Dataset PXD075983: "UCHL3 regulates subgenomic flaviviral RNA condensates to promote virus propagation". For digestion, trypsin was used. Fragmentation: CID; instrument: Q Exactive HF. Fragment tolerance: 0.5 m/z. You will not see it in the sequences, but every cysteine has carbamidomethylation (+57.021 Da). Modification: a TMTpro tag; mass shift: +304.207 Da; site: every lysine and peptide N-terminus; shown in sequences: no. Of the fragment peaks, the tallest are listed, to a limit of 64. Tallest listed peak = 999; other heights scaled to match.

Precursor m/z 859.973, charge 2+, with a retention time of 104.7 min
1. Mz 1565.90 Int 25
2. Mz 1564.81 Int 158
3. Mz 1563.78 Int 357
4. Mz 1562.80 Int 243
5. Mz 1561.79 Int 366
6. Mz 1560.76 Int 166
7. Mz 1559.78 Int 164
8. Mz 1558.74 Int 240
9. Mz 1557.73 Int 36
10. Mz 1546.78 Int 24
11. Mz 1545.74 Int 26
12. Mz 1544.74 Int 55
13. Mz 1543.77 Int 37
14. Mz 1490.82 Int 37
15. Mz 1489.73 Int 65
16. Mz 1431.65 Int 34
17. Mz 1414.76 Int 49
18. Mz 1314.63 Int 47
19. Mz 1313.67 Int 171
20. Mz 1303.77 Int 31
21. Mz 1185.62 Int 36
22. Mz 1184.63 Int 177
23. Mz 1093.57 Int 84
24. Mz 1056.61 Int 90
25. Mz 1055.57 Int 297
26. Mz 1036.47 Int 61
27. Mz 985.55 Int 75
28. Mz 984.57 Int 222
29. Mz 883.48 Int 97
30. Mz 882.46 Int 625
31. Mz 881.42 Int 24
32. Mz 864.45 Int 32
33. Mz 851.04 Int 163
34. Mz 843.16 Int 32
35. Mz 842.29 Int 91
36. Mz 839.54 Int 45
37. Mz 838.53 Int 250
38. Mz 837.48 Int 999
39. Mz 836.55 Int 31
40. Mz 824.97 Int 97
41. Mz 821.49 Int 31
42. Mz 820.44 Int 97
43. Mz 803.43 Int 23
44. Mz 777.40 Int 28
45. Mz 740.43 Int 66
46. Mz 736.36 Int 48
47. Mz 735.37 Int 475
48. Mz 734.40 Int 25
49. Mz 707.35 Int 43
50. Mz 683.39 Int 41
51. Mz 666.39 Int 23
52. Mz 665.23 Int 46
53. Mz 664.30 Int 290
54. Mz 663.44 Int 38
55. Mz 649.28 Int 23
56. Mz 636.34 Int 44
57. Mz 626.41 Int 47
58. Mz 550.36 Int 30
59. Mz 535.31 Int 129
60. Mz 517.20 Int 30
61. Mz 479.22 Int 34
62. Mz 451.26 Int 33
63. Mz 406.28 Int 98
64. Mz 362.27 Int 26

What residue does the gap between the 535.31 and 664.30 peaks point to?
Taking the difference yields 128.99, in agreement with glutamate (E), residue mass 129.04.

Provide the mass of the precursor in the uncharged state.
1717.931 Da = 2 × (m/z − 1.00728).

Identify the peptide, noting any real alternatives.
* TEEAFPGGPLGALR: confident, 99%

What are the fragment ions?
[(406.28, "b1"), (517.20, "b2-H2O"), (535.31, "b2"), (626.41, "y6"), (636.34, "a3"), (664.30, "b3"), (665.23, "b3 iso1"), (683.39, "y7"), (707.35, "a4"), (735.37, "b4"), (736.36, "b4 iso1"), (740.43, "y8"), (820.44, "y9-NH3"), (821.49, "y9-NH3 iso1"), (837.48, "y9"), (838.53, "y9 iso1"), (851.04, "precursor-H2O²⁺"), (864.45, "b5-H2O"), (882.46, "b5"), (883.48, "b5 iso1"), (984.57, "y10"), (985.55, "y10 iso1"), (1036.47, "b7"), (1055.57, "y11"), (1056.61, "y11 iso1"), (1093.57, "b8"), (1184.63, "y12"), (1185.62, "y12 iso1"), (1303.77, "b10"), (1313.67, "y13"), (1314.63, "y13 iso1"), (1414.76, "b12-NH3"), (1431.65, "b12"), (1544.74, "b13"), (1545.74, "b13 iso1")]

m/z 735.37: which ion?
m/z: 735.37 | Ion: b4 | Description: the first 4 residues (TEEA), charge 1+

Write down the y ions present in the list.
y6, y7, y8, y9, y10, y11, y12 and y13.

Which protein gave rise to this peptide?
Elongator complex protein 5 (ELP5, Q8TE02), residues 79 to 92.

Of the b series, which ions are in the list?
b1, b2, b3, b4, b5, b7, b8, b10, b12 and b13.